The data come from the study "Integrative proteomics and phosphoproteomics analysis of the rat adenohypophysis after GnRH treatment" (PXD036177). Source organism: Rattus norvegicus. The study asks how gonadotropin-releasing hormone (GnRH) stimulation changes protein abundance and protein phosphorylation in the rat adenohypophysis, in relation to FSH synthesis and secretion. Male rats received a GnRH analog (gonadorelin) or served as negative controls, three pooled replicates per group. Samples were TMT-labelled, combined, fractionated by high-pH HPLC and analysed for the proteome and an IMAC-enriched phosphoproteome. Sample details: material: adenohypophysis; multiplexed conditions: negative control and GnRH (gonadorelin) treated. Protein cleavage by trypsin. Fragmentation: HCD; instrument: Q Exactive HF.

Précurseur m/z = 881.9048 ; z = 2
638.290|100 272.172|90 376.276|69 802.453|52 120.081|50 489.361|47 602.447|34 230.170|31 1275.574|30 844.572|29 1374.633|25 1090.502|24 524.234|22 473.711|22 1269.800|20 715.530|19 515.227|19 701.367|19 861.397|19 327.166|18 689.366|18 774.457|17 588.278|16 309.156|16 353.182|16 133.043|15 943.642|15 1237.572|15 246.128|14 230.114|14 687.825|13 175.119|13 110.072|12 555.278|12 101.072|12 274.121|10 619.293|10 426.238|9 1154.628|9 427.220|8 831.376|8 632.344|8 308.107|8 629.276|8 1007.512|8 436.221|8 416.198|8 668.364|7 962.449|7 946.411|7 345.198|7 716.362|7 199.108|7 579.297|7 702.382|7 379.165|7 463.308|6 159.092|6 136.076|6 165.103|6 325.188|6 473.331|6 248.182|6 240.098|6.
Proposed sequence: (tmt)-QDDLC(cam)TQFFC(cam)LS (0.85); (tmt)-DQDLC(cam)TQFFC(cam)LS (0.05)
The order of two neighbouring residues is in doubt.
Molecular formula: C73[13C]4H116N17[15N]O25S2
Calculated mass: 1761.7905 Da
Precursor mass error: +2.6 ppm
Bonds covered: 7 of 11
Taxon: Rattus norvegicus
Measured neutral mass: 1761.795 Da
Order not shown by the fragments: Q1-D3, C10-S12
Ions assigned (first sequence):
m/z 101.072: immonium Q
m/z 120.081: immonium F
m/z 133.043: immonium C(cam)
m/z 230.170: cleaved tag
m/z 379.165: y3
m/z 588.278: b3
m/z 701.367: b4
m/z 861.397: b5
m/z 962.449: b6
m/z 1090.502: b7
m/z 1237.572: b8
Another precursor seems to contribute: (tmt)-DFSHDDTLDVPTQVELLIK(tmt), 3+, precursor 881.82. Ions: y1 376.276, y2 489.361, b3 579.297, y3 602.447, y4 715.530, y5 844.572, y6 943.642, b6 946.411, y9 1269.800, b9 1275.574, b10 1374.633